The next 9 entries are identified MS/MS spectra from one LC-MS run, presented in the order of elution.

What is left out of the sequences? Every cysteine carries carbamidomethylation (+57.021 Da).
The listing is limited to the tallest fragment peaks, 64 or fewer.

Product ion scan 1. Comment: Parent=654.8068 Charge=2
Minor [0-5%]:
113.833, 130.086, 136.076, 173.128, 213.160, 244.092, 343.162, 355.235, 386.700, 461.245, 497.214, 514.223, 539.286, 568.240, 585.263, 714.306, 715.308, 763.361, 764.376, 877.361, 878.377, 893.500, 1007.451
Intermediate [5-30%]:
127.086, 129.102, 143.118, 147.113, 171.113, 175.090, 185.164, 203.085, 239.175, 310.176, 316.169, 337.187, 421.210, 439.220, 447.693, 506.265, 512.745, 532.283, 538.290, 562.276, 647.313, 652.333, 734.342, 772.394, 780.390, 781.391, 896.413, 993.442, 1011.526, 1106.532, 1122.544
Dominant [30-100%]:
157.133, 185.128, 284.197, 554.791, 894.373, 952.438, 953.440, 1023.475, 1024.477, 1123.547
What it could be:
#1 AMLVCSDAATNR (0.99)
Assignments: {"175.090": "a2", "203.085": "b2", "316.169": "b3", "447.693": "y8++", "461.245": "y4", "532.283": "y5", "647.313": "y6", "734.342": "y7", "894.373": "y8", "993.442": "y9", "1106.532": "y10"}
Probable co-eluting peptide: AIVAGDQNVEYK [z=2] - y1 147.113, b2 185.128, b3 284.197, y2 310.176, b4 355.235, y3 439.220, y4 538.290, y5 652.333, y6 780.390, y8 952.438, y9 1023.475, y10 1122.544

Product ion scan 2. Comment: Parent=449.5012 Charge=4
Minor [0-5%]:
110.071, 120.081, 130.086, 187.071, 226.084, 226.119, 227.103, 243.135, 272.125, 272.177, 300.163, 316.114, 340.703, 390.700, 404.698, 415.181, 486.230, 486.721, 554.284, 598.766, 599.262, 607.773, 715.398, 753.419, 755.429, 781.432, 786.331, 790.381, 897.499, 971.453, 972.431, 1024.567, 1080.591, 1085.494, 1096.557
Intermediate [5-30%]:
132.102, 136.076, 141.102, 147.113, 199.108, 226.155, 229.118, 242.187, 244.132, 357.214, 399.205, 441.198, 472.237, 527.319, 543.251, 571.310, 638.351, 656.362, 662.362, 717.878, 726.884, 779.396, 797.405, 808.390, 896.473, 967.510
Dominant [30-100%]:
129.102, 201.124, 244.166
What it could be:
#1 VEGEIKVPEVDIKDPK (0.90)
Assignments: {"129.102": "y1-H2O", "130.086": "y1-NH3", "147.113": "y1", "201.124": "a2", "226.155": "y2-H2O", "229.118": "b2", "244.166": "y2", "316.114": "internal EGE", "357.214": "internal DIK", "415.181": "b4", "441.198": "internal PEVD", "472.237": "internal DIKD", "554.284": "internal PEVDI", "638.351": "b6-H2O", "656.362": "b6", "715.398": "y6", "755.429": "b7", "1080.591": "b10"}

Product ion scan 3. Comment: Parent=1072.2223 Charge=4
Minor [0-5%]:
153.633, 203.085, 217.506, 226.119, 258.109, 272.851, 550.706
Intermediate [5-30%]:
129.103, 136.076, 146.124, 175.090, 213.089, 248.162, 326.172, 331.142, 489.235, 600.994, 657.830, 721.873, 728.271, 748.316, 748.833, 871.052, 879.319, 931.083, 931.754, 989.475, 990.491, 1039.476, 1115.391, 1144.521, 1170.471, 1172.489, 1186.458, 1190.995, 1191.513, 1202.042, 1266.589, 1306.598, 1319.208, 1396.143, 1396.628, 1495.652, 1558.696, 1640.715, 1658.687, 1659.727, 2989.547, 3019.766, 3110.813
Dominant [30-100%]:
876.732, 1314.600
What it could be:
#1 AMQECMQKYPDLYPQDEEEEEEAKPVEPVEETADTK (0.90)
Assignments: {"129.103": "y1-H2O", "136.076": "Imm-Y", "175.090": "a2", "203.085": "b2", "213.089": "internal PD", "226.119": "internal PQ", "248.162": "y2", "258.109": "internal QE", "326.172": "internal PDL", "331.142": "b3", "489.235": "internal YPDL", "657.830": "y12++", "721.873": "y13++", "728.271": "internal PQDEEE", "748.316": "b12++", "876.732": "y23+++", "879.319": "b7", "931.083": "y24+++", "989.475": "y9", "1039.476": "y27+++", "1144.521": "y20++", "1170.471": "b9", "1202.042": "y21++", "1314.600": "y23++", "1396.143": "y24++", "1495.652": "b12", "1558.696": "y27++", "1640.715": "b13-H2O", "1658.687": "b13"}

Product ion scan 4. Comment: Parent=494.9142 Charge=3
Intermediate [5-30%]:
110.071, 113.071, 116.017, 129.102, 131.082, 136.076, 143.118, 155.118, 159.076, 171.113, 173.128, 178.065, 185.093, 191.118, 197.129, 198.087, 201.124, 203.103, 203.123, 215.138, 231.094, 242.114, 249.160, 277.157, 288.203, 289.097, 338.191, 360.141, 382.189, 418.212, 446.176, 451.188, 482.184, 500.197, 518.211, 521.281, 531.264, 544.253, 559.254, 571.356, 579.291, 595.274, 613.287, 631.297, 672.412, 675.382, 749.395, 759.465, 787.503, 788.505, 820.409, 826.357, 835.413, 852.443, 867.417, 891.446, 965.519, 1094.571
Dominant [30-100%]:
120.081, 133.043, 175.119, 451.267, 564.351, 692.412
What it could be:
#1 GTTEEICQIYLR (0.99)
Assignments: {"131.082": "a2", "133.043": "Imm-C(cam)", "136.076": "Imm-Y", "159.076": "b2", "175.119": "y1", "185.093": "internal TT-H2O", "203.103": "internal TT", "242.114": "b3-H2O", "249.160": "internal IY-CO", "277.157": "internal IY", "288.203": "y2", "289.097": "internal CQ", "338.191": "y5-NH3++", "360.141": "internal TEE", "418.212": "y6-NH3++", "451.267": "y3", "500.197": "b5-H2O", "518.211": "b5", "564.351": "y4", "613.287": "b6-H2O", "631.297": "b6", "675.382": "y5-NH3", "692.412": "y5", "835.413": "y6-NH3", "852.443": "y6", "965.519": "y7", "1094.571": "y8"}

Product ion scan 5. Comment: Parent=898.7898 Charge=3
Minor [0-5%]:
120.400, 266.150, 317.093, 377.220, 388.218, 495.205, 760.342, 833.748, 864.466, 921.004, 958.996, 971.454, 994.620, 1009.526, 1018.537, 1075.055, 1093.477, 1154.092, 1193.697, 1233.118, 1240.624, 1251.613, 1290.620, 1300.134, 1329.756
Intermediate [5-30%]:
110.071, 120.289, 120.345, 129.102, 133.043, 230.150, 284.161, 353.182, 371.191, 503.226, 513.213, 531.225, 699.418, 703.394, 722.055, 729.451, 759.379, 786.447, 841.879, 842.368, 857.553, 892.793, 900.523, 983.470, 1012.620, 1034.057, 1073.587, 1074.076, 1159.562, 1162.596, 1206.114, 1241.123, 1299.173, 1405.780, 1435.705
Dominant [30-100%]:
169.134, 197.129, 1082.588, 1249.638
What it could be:
#1 TKFPYTDHCTNPGYLLSPVTVQR (0.90)
Assignments: {"110.071": "Imm-H", "133.043": "Imm-C(cam)", "230.150": "b2", "377.220": "b3", "699.418": "y6", "760.342": "b13++", "786.447": "y7", "841.879": "b14++", "892.793": "parent-H2O+++", "994.620": "y9-H2O", "1012.620": "y9", "1159.562": "y20++", "1233.118": "y21++", "1251.613": "b22-H2O++", "1329.756": "y12"}

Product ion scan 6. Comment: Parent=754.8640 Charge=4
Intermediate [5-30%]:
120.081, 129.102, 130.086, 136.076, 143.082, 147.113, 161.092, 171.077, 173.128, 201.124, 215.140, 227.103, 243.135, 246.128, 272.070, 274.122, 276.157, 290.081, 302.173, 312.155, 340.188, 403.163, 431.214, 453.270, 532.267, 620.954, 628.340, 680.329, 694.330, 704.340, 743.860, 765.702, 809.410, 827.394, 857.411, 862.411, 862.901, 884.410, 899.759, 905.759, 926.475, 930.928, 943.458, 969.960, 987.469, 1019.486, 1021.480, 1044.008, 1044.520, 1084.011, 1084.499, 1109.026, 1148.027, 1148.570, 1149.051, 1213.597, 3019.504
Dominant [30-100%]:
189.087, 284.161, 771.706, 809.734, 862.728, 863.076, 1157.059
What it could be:
#1 TSIECLPELIHACEGKDHVFSSMVEK (0.99)
Assignments: {"120.081": "Imm-F", "129.102": "y1-H2O", "130.086": "y1-NH3", "147.113": "y1", "161.092": "a2", "171.077": "b2-H2O", "173.128": "internal SI-CO", "189.087": "b2", "201.124": "internal SI", "215.140": "internal IE-CO", "227.103": "internal PE", "243.135": "internal IE", "246.128": "internal CL-CO", "272.070": "internal EC-H2O", "274.122": "internal CL", "276.157": "y2", "284.161": "b3-H2O", "290.081": "internal EC", "302.173": "b3", "340.188": "internal LPE", "403.163": "internal IEC", "431.214": "b4", "453.270": "internal LPEL", "532.267": "y9++", "620.954": "y16+++", "680.329": "y6", "704.340": "b6", "771.706": "y20+++", "809.410": "y21+++", "827.394": "y7", "905.759": "y23+++", "926.475": "y8", "930.928": "y16++", "943.458": "y24+++", "987.469": "y17++", "1044.008": "y18++", "1157.059": "y20++", "1213.597": "y21++"}

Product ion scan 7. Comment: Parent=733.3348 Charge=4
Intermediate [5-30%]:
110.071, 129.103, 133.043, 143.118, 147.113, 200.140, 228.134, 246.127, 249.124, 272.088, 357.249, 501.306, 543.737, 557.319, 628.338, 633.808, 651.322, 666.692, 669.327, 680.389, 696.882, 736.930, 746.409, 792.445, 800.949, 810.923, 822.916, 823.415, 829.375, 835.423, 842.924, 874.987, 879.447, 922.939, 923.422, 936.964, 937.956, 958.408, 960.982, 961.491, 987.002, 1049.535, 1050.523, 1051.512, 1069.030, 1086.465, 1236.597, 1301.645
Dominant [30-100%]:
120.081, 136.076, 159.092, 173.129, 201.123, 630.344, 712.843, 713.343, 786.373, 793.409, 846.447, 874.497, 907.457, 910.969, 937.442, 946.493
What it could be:
#1 WQHFTEEQCLFSTWLSEKEDAMK (0.99)
Assignments: {"110.071": "Imm-H", "120.081": "Imm-F", "129.103": "y1-H2O", "133.043": "Imm-C(cam)", "147.113": "y1", "159.092": "Imm-W", "543.737": "b8++", "669.327": "y11++", "712.843": "y12++", "713.343": "y12++ isotope", "786.373": "y13++", "829.375": "b6", "842.924": "y14++", "922.939": "y15++", "937.442": "y8", "958.408": "b7", "1050.523": "y9", "1086.465": "b8", "1236.597": "y10"}

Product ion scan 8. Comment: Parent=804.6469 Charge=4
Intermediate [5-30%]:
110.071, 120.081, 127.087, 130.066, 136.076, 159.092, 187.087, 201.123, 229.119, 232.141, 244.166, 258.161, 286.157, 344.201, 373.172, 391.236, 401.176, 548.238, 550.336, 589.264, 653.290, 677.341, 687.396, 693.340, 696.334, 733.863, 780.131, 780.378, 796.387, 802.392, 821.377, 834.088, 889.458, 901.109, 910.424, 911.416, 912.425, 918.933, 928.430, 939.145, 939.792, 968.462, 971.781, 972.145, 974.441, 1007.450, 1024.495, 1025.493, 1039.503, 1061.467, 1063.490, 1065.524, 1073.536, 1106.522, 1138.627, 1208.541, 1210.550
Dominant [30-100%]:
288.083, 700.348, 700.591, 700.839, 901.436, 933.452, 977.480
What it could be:
#1 VWDLSDIDKDGHLDRDEFAVAMHLVYR (0.90)
Assignments: {"110.071": "Imm-H", "120.081": "Imm-F", "136.076": "Imm-Y", "159.092": "Imm-W", "258.161": "a2", "286.157": "b2", "344.201": "y5++", "401.176": "b3", "550.336": "y4", "687.396": "y5", "796.387": "y20+++", "834.088": "y21+++", "889.458": "y7", "901.436": "y23+++", "939.145": "y24+++", "977.480": "y25+++", "1039.503": "y26+++"}

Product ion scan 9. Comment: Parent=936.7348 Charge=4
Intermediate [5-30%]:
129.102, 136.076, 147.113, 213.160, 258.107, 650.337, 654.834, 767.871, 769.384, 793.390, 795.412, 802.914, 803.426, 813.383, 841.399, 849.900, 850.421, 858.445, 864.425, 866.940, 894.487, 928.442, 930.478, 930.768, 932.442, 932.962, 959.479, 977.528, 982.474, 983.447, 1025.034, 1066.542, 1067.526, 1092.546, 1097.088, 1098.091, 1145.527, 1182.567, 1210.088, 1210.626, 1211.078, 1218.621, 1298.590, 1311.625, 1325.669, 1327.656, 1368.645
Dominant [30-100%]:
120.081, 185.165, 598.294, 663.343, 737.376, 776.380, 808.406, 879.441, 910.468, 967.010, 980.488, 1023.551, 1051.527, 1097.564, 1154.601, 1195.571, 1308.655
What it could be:
#1 VIMLSHQEQELQDFLLSQMSQHQVHAVQQLAK (0.90)
Assignments: {"120.081": "Imm-F", "129.102": "y1-H2O", "147.113": "y1", "185.165": "a2", "213.160": "b2", "258.107": "internal QE", "598.294": "b10++", "654.834": "b11++", "767.871": "b13-NH3++", "776.380": "b13++", "802.914": "y14++", "841.399": "b14-NH3++", "849.900": "b14++", "858.445": "y15-NH3++", "866.940": "y15++", "910.468": "y16++", "967.010": "y17++", "1023.551": "y18++", "1066.542": "b9", "1067.526": "y27+++", "1097.088": "y19++", "1154.601": "y20++", "1195.571": "b10", "1218.621": "y21++", "1308.655": "b11"}
Probable co-eluting peptide: EKLCYVALDFEQEMATAASSSSLEK [z=3] - y6 650.337, b6 793.390, y8 808.406, b7 864.425, y9 879.441, y10 980.488, y11 1051.527, b9 1092.546, y12 1182.567, b11 1368.645

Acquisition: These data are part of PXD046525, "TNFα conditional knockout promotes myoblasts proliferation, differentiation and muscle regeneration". This one is from Mus musculus. Experimental condition: material: primary myoblasts; genotype: floxed control (Tnf flox); time: 2 days differentiation; extract: nuclear protein fraction. For digestion, trypsin was used. The spectra come from Orbitrap Exploris 480, and fragmentation was by HCD.